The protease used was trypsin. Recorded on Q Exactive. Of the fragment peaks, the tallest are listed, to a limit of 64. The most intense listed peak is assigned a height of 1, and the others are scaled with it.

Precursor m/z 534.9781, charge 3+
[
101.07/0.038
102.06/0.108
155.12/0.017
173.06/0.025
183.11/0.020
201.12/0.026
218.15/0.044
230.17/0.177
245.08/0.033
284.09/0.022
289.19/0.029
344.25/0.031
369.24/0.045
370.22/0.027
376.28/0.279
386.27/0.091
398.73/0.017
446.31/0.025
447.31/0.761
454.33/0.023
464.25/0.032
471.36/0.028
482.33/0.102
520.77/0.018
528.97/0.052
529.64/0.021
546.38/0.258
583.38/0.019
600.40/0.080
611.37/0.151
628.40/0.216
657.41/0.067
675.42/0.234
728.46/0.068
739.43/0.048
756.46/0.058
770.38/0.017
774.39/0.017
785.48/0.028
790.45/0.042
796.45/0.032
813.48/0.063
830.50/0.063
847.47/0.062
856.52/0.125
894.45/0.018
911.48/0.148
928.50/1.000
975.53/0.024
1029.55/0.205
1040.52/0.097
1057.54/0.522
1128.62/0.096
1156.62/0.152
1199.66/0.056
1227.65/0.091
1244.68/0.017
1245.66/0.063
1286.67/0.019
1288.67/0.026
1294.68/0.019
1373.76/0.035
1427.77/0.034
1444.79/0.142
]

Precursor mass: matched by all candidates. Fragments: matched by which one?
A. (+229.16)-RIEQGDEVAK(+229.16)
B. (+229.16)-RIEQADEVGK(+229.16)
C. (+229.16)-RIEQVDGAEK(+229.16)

Option: A; peptide: (+229.16)-RIEQGDEVAK(+229.16).

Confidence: confident, 99%
Matched peaks:
| m/z | ion |
|---|---|
| 376.28 | y1 |
| 447.31 | y2 |
| 546.38 | y3 |
| 675.42 | y4 |
| 790.45 | y5 |
| 847.47 | y6 |
| 975.53 | y7 |
| 386.27 | b1 |
| 628.40 | b3 |
| 756.46 | b4 |
| 813.48 | b5 |
| 928.50 | b6 |
| 1057.54 | b7 |
| 1156.62 | b8 |
| 1227.65 | b9 |
| 657.41 | y4-H2O |
| 1199.66 | y9-H2O |
| 482.33 | b2-NH3 |
| 611.37 | b3-NH3 |
| 739.43 | b4-NH3 |
| 370.22 | b4-NH3^2+ |
| 796.45 | b5-NH3 |
| 398.73 | b5-NH3^2+ |
| 911.48 | b6-NH3 |
| 1040.52 | b7-NH3 |
| 520.77 | b7-NH3^2+ |
| 471.36 | a2 |
| 600.40 | a3 |
| 728.46 | a4 |
| 785.48 | a5 |
| 1029.55 | a7 |
| 1128.62 | a8 |
| 528.97 | prec-H2O^3+ |
| 173.06 | int. GD |
| 245.08 | int. DE |
| 101.07 | Q immonium |
| 102.06 | E immonium |
| 230.17 | tag ion |